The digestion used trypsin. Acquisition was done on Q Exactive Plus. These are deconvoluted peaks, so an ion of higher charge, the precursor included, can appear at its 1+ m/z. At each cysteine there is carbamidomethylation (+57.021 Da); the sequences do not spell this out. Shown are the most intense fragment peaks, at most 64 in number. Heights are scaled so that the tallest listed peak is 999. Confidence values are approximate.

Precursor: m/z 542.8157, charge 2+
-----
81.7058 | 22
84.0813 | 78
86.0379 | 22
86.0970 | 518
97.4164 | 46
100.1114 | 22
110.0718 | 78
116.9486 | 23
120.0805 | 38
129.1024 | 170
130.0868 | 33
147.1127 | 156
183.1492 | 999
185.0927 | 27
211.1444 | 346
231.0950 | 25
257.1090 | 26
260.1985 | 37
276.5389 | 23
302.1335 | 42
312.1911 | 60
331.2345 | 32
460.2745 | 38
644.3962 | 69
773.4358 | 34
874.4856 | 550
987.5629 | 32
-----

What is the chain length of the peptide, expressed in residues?
A total of 10 residues.

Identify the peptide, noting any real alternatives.
* PLTEAIEALK [99%]

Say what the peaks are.
a2 at 183.1492; y8 at 874.4856; L/I immonium at 86.0970; b2 at 211.1444; y1-H2O at 129.1024; y1 at 147.1127; K-NH3 immonium at 84.0813; y6 at 644.3962; b3 at 312.1911; internal TEA at 302.1335; y4 at 460.2745; y2 at 260.1985; y7 at 773.4358; y1-NH3 at 130.0868; y9 at 987.5629; y3 at 331.2345; internal TE at 231.0950

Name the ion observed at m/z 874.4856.
At m/z 874.4856: y8, corresponding to the last 8 residues (TEAIEALK), charge 1+.

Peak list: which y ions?
y1, y2, y3, y4, y6, y7, y8 and y9.